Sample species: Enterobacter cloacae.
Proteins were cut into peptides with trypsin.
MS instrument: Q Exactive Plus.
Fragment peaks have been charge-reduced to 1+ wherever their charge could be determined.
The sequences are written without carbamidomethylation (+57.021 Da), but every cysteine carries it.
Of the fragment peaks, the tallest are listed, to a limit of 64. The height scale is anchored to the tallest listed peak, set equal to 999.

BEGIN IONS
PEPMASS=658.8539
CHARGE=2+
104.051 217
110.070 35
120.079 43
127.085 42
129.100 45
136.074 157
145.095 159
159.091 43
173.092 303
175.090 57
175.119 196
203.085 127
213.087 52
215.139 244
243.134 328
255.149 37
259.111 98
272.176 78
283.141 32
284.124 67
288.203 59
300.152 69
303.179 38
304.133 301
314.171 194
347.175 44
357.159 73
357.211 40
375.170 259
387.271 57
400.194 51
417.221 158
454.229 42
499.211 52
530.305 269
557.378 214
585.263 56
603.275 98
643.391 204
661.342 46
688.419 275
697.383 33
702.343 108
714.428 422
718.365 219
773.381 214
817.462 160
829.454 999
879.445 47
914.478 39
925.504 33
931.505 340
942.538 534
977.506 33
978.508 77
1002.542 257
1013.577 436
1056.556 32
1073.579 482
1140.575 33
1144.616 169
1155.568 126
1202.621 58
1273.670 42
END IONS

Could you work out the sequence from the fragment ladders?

A precursor at m/z 658.8539 with charge 2+ means a neutral mass of 1315.693 Da.

y fragments, read from the C-terminus, starting with one water and one proton (19.018):
y1 175.119: +156.101 = R
y2 303.179: +128.060 = Q
y3 417.221: +114.042 = N
y4 530.305: +113.084 = L/I
y5 643.391: +113.086 = L/I
y6 714.428: +71.037 = A
y7 829.454: +115.026 = D
y8 942.538: +113.084 = L/I
y9 1013.577: +71.039 = A
y10 1144.616: +131.039 = M
Remainder from the last y ion to MH+: 172.08 = a gap that may be A + T (this step gives no order)

b ions: N-terminus first, starting mass one proton (1.007):
b2 173.092: +172.085 = a gap that may be A + T (this step gives no order)
b3 304.133: +131.041 = M
b4 375.170: +71.037 = A

These steps get as far as <172.085>MALDALLNQR, leaving the gaps open. Mass does not tell L from I, so L stands for either.

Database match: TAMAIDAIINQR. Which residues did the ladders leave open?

Gap 172.085 -> TA (172.085)
The peptide's calculated mass is 1315.692 Da.

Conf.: 0.99
Peak identities: 104.051: immonium M, 145.095: a2, 173.092: b2, 175.090: internal-AM-CO, 175.119: y1, 203.085: internal-AM, 303.179: y2, 304.133: b3, 347.175: a4, 357.159: b4-H2O, 375.170: b4, 400.194: y3-NH3, 417.221: y3, 530.305: y4, 643.391: y5, 714.428: y6, 829.454: y7, 925.504: y8-NH3, 942.538: y8, 1013.577: y9, 1144.616: y10